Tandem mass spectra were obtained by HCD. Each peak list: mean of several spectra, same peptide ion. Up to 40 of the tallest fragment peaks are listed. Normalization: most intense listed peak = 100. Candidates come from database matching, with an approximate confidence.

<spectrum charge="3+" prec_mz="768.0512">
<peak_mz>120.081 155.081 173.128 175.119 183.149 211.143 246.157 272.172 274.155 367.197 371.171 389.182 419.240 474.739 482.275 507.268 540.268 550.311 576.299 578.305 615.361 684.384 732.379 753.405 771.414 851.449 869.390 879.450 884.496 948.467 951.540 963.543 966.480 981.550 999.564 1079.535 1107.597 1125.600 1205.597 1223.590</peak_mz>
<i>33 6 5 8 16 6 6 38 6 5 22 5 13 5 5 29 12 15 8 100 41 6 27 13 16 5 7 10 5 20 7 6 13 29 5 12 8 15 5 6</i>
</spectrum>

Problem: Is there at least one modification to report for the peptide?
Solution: The answer is yes: an iTRAQ 4-plex tag on the N-terminus and phosphorylation on S16.

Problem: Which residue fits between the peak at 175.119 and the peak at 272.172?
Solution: Delta = 97.053; match: proline (P) (residue mass 97.053).

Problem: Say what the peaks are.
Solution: 578.31 (b(5)+), 615.36 (y(5)+), 272.17 (y(2)+), 120.08 (imm. F), 981.55 (y(9)-H3PO4+), 507.27 (b(4)+), 732.38 (b(7)+), 948.47 (b(9)-H2O+), 771.41 (y(7)-H3PO4+), 183.15 (internal PL-CO), 550.31 (a(5)+), 1125.60 (y(11)-H3PO4+), 966.48 (b(9)+), 419.24 (y(3)+), 540.27 (y(9)++), 879.45 (b(8)+), 175.12 (y(1)+), 869.39 (y(7)+), 211.14 (internal PL), 684.38 (y(6)-H3PO4+), 246.16 (b(1)+), 155.08 (internal PG), 851.45 (a(8)+), 884.50 (y(8)-H3PO4+), 389.18 (internal PGFS), 1205.60 (b(12)-H2O+)

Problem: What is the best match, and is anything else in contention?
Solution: [+144.1021]-TFGGAPGFSLGSPLSS[+79.9663]PVFPR (highly likely)

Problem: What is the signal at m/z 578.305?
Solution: The signal at m/z 578.305 corresponds to b(5)+, namely the first 5 residues (TFGGA), charge 1+.

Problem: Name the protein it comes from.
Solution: Desmin (Des, P31001), residues 17 to 37.

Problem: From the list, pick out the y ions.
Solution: y1, y2, y3, y5, y7 and y9.